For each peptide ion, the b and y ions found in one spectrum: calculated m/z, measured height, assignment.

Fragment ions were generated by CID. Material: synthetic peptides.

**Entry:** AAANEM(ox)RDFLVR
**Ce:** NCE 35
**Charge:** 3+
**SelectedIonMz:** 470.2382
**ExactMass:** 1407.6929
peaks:
#1 143.081:2.0 (b2)
#2 214.119:1.0 (b3)
#3 274.187:1.0 (y2)
#4 387.271:4.0 (y3)
#5 403.238:2.0 (y6^2+)
#6 438.187:1.0 (b8^2+)
#7 476.755:2.0 (y7^2+)
#8 511.722:1.0 (b9^2+)
#9 534.340:2.0 (y4)
#10 541.277:6.0 (y8^2+)
#11 598.298:12.0 (y9^2+)
#12 633.817:100.0 (y10^2+)
#13 669.335:8.0 (y11^2+)

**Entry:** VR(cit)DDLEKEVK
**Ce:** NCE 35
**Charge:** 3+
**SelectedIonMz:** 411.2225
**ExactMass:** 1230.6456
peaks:
#1 129.084:9.0 (b2^2+)
#2 147.113:5.0 (y1)
#3 244.111:7.0 (b4^2+)
#4 246.181:35.0 (y2)
#5 252.163:3.0 (y4^2+)
#6 257.161:4.0 (b2)
#7 300.653:2.0 (b5^2+)
#8 316.684:1.0 (y5^2+)
#9 365.174:4.0 (b6^2+)
#10 372.188:4.0 (b3)
#11 373.226:39.0 (y6^2+)
#12 375.224:6.0 (y3)
#13 429.222:3.0 (b7^2+)
#14 430.740:11.0 (y7^2+)
#15 487.215:9.0 (b4)
#16 488.253:100.0 (y8^2+)
#17 493.743:30.0 (b8^2+)
#18 503.319:6.0 (y4)
#19 543.277:5.0 (b9^2+)
#20 566.796:24.0 (y9^2+)
#21 600.299:1.0 (b5)
#22 632.361:3.0 (y5)
#23 729.341:2.0 (b6)
#24 857.436:3.0 (b7)

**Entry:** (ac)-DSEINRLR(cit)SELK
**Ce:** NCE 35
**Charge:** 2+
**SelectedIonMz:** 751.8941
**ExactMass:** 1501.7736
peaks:
#1 260.197:12.0 (y2)
#2 373.724:3.0 (y6^2+)
#3 374.119:13.0 (b3)
#4 435.719:3.0 (b7^2+)
#5 451.775:2.0 (y7^2+)
#6 476.271:4.0 (y4)
#7 487.203:9.0 (b4)
#8 514.262:8.0 (b8^2+)
#9 557.778:6.0 (b9^2+)
#10 565.338:5.0 (y9^2+)
#11 601.246:8.0 (b5)
#12 622.299:9.0 (b10^2+)
#13 629.859:8.0 (y10^2+)
#14 633.357:4.0 (y5)
#15 673.375:100.0 (y11^2+)
#16 678.841:7.0 (b11^2+)
#17 746.441:3.0 (y6)
#18 870.432:2.0 (b7)
#19 902.542:6.0 (y7)
#20 1016.585:6.0 (y8)
#21 1027.517:7.0 (b8)
#22 1114.549:6.0 (b9)
#23 1129.669:3.0 (y9)
#24 1243.591:25.0 (b10)
#25 1258.711:2.0 (y10)
#26 1356.675:13.0 (b11)

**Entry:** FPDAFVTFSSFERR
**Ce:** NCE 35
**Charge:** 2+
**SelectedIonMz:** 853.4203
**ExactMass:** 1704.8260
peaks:
#1 331.220:6.0 (y2)
#2 360.155:1.0 (b3)
#3 431.193:2.0 (b4)
#4 564.793:3.0 (y9^2+)
#5 578.261:2.0 (b5)
#6 607.331:1.0 (y4)
#7 638.328:2.0 (y10^2+)
#8 673.846:100.0 (y11^2+)
#9 677.329:4.0 (b6)
#10 694.363:2.0 (y5)
#11 731.360:40.0 (y12^2+)
#12 766.364:2.0 (b13^2+)
#13 778.377:1.0 (b7)
#14 779.886:7.0 (y13^2+)
#15 781.395:3.0 (y6)
#16 928.464:1.0 (y7)
#17 1012.477:10.0 (b9)
#18 1029.511:2.0 (y8)
#19 1128.580:2.0 (y9)
#20 1375.620:3.0 (b12)
#21 1531.722:4.0 (b13)

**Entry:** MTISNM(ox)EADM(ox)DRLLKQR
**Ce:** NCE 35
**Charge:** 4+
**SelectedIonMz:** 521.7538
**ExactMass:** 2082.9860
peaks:
#1 233.095:6.0 (b2)
#2 271.852:2.0 (y6^3+)
#3 407.275:1.0 (y6^2+)
#4 421.228:3.0 (y10^3+)
#5 464.242:5.0 (y11^3+)
#6 464.788:3.0 (y7^2+)
#7 513.254:18.0 (y12^3+)
#8 538.306:2.0 (y8^2+)
#9 551.268:4.0 (y13^3+)
#10 580.279:34.0 (y14^3+)
#11 595.819:3.0 (y9^2+)
#12 617.973:100.0 (y15^3+)
#13 631.338:7.0 (y10^2+)
#14 651.656:58.0 (y16^3+)
#15 695.859:2.0 (y11^2+)
#16 769.377:1.0 (y12^2+)
#17 869.914:6.0 (y14^2+)

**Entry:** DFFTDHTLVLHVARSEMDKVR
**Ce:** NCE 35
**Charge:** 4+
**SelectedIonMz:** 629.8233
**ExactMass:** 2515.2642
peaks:
#1 216.788:1.0 (y5^3+)
#2 263.103:6.0 (b2)
#3 402.282:5.0 (y3)
#4 410.171:2.0 (b3)
#5 443.235:10.0 (y11^3+)
#6 480.930:5.0 (y12^3+)
#7 499.589:1.0 (b13^3+)
#8 511.219:2.0 (b4)
#9 513.952:1.0 (y13^3+)
#10 538.756:2.0 (b9^2+)
#11 546.285:9.0 (y9^2+)
#12 551.647:2.0 (y14^3+)
#13 585.330:3.0 (y15^3+)
#14 595.819:16.0 (y10^2+)
#15 623.648:4.0 (b16^3+)
#16 648.350:1.0 (y5)
#17 663.828:7.0 (b11^2+)
#18 664.349:14.0 (y11^2+)
#19 669.358:10.0 (y17^3+)
#20 703.041:31.0 (y18^3+)
#21 705.670:4.0 (b18^3+)
#22 713.362:4.0 (b12^2+)
#23 720.891:10.0 (y12^2+)
#24 748.880:2.0 (b13^2+)
#25 752.064:100.0 (y19^3+)
#26 770.425:2.0 (y13^2+)
#27 781.391:2.0 (b20^3+)
#28 801.086:2.0 (y20^3+)
#29 826.967:5.0 (y14^2+)
#30 864.352:1.0 (b7)
#31 877.491:5.0 (y15^2+)
#32 977.436:2.0 (b8)
#33 1076.505:3.0 (b9)
#34 1189.589:2.0 (b10)
#35 1190.631:1.0 (y10)

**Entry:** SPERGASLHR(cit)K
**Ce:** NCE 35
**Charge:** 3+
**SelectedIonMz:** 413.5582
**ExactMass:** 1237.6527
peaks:
#1 147.113:10.0 (y1)
#2 185.092:3.0 (b2)
#3 221.132:2.0 (y3^2+)
#4 277.674:1.0 (y4^2+)
#5 299.651:4.0 (b6^2+)
#6 304.198:2.0 (y2)
#7 314.135:2.0 (b3)
#8 321.190:6.0 (y5^2+)
#9 343.167:2.0 (b7^2+)
#10 356.709:1.0 (y6^2+)
#11 385.219:14.0 (y7^2+)
#12 399.709:100.0 (b8^2+)
#13 441.257:8.0 (y3)
#14 463.270:2.0 (y8^2+)
#15 468.238:8.0 (b9^2+)
#16 470.236:1.0 (b4)
#17 527.257:10.0 (b5)
#18 546.781:3.0 (b10^2+)
#19 554.341:5.0 (y4)
#20 576.318:6.0 (y10^2+)
#21 598.294:3.0 (b6)
#22 641.373:2.0 (y5)
#23 685.326:3.0 (b7)
#24 798.410:2.0 (b8)

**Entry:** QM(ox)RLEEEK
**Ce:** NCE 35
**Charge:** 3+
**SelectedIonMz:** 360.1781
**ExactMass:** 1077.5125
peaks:
#1 147.113:23.0 (y1)
#2 203.103:2.0 (y3^2+)
#3 267.624:1.0 (y4^2+)
#4 273.147:5.0 (b4^2+)
#5 276.101:67.0 (b2)
#6 324.166:8.0 (y5^2+)
#7 337.668:9.0 (b5^2+)
#8 402.217:65.0 (y6^2+)
#9 405.198:38.0 (y3)
#10 432.202:1.0 (b3)
#11 466.711:100.0 (b7^2+)
#12 475.734:25.0 (y7^2+)
#13 534.241:37.0 (y4)
#14 647.325:2.0 (y5)
#15 674.329:1.0 (b5)

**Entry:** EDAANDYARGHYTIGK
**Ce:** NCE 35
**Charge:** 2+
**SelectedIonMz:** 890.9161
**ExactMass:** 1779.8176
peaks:
#1 317.218:5.0 (y3)
#2 387.151:1.0 (b4)
#3 418.266:10.0 (y4)
#4 581.329:10.0 (y5)
#5 583.309:10.0 (y10^2+)
#6 600.755:3.0 (b11^2+)
#7 616.221:6.0 (b6)
#8 640.823:1.0 (y11^2+)
#9 682.287:9.0 (b12^2+)
#10 718.388:5.0 (y6)
#11 733.363:27.0 (y13^2+)
#12 768.881:100.0 (y14^2+)
#13 775.410:14.0 (y7)
#14 789.353:15.0 (b14^2+)
#15 817.863:19.0 (b15^2+)
#16 826.395:31.0 (y15^2+)
#17 850.321:8.0 (b8)
#18 931.511:4.0 (y8)
#19 1002.548:5.0 (y9)
#20 1006.422:9.0 (b9)
#21 1063.444:4.0 (b10)
#22 1165.611:22.0 (y10)
#23 1200.503:17.0 (b11)
#24 1280.638:6.0 (y11)
#25 1363.566:14.0 (b12)
#26 1394.681:2.0 (y12)
#27 1464.614:5.0 (b13)
#28 1465.718:3.0 (y13)
#29 1577.698:4.0 (b14)
#30 1634.719:2.0 (b15)

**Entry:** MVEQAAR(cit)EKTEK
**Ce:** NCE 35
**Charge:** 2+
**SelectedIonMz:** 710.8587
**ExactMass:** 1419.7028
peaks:
#1 231.116:15.0 (b2)
#2 276.155:9.0 (y2)
#3 360.159:18.0 (b3)
#4 377.203:54.0 (y3)
#5 458.713:2.0 (b8^2+)
#6 488.217:17.0 (b4)
#7 505.298:61.0 (y4)
#8 522.761:23.0 (b9^2+)
#9 531.283:23.0 (y9^2+)
#10 559.254:36.0 (b5)
#11 573.285:2.0 (b10^2+)
#12 595.804:67.0 (y10^2+)
#13 630.292:36.0 (b6)
#14 634.341:100.0 (y5)
#15 637.806:3.0 (b11^2+)
#16 645.338:19.0 (y11^2+)
#17 787.377:10.0 (b7)
#18 791.426:25.0 (y6)
#19 862.463:62.0 (y7)
#20 916.419:36.0 (b8)
#21 933.500:40.0 (y8)
#22 1044.514:32.0 (b9)
#23 1061.559:25.0 (y9)
#24 1145.562:12.0 (b10)
#25 1190.601:20.0 (y10)
#26 1274.604:29.0 (b11)
#27 1289.670:3.0 (y11)